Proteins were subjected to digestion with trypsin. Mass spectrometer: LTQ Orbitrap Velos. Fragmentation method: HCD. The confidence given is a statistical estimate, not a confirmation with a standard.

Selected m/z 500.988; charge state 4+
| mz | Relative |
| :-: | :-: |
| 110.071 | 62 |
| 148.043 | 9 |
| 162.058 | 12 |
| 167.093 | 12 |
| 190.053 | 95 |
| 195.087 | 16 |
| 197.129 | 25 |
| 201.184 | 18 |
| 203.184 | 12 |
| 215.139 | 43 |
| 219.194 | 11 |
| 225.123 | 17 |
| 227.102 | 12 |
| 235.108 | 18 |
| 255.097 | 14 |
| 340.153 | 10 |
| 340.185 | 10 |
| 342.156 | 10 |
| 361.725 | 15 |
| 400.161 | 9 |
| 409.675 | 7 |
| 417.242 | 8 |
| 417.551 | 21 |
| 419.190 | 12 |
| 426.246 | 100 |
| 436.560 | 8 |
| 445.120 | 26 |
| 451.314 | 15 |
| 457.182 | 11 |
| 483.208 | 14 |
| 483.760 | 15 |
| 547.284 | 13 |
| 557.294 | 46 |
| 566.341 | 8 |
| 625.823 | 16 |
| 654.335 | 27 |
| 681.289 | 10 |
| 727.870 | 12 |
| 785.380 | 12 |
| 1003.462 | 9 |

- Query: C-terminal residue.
  That is lysine (K).

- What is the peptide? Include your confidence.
  * [Acetyl]-M[Oxidation]ELDFGHFDERDK[iTRAQ8plex] | 0.99

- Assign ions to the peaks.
  - 451.314: y1 +K[iTRAQ8plex]
- 566.341: y2 +D
- 361.725: y3++ +R
- 426.246: y4++ +E
- 483.760: y5++ +D
- 557.294: y6++ +F
- 625.823: y7++ +H
- 417.551: y7+++
- 654.335: y8++ +G
- 436.560: y8+++
- 727.870: y9++ +F
- 785.380: y10++ +D
- 190.053: b1 +[Acetyl]-M[Oxidation]
- 417.242: y4-H2O++
- 255.097: b2-CH4SO
- 483.208: b4-CH4SO
- 162.058: a1
- 167.093: internal-GH-CO
- 195.087: internal-GH
- 342.156: internal-FGH
- 400.161: internal-HFD
- 457.182: internal-DFGH
- 110.071: immonium H

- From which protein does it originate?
  Neuronal migration protein doublecortin (Dcx, Q9ESI7, Rattus norvegicus), residues 1 to 13.